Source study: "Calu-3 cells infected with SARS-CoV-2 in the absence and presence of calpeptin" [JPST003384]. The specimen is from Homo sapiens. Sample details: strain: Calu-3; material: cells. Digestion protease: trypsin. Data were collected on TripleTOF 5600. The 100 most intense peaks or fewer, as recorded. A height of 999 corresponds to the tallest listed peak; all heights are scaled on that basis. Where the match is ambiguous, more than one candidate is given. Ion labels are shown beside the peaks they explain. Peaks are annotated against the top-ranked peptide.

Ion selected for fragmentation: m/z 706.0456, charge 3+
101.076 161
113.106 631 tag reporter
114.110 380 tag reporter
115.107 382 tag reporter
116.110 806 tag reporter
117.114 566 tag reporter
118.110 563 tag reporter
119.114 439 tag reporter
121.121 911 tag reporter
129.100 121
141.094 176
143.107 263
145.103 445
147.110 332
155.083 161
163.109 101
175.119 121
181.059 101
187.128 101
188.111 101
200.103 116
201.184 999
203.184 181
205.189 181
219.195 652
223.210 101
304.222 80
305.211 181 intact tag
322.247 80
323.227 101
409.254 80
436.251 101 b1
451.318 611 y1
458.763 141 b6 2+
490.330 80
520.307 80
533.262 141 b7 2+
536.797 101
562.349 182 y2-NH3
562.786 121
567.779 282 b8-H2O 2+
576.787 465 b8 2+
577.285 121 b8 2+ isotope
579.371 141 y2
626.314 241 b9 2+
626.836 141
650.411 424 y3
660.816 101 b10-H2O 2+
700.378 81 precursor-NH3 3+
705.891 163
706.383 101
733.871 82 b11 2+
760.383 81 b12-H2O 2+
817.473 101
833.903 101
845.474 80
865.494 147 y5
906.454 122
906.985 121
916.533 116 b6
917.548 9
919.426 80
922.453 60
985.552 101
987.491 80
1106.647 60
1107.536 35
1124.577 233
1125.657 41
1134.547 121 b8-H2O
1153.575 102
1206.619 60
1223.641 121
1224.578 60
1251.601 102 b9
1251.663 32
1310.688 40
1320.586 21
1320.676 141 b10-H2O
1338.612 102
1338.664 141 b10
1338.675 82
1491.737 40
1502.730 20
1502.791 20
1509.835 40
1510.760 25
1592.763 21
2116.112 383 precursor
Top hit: [+304.2054]-MRPGVAC[+45.9877]SVSQAQK[+304.2054]
P(correct): 0.99
Competing matches: -
Modifications: an iTRAQ 8-plex tag on the N-terminus, methylthio (MMTS) blocking on C7 and an iTRAQ 8-plex tag on K14
Molecular formula: C74[13C]14H154N26[15N]2O25S3
Calculated mass: 2115.1212 Da
Mass error: -3.0 ppm
Share of listed intensity explained: 55%
Bonds covered: 9 of 13
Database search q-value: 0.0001
Residues the ladder does not order: R2-A6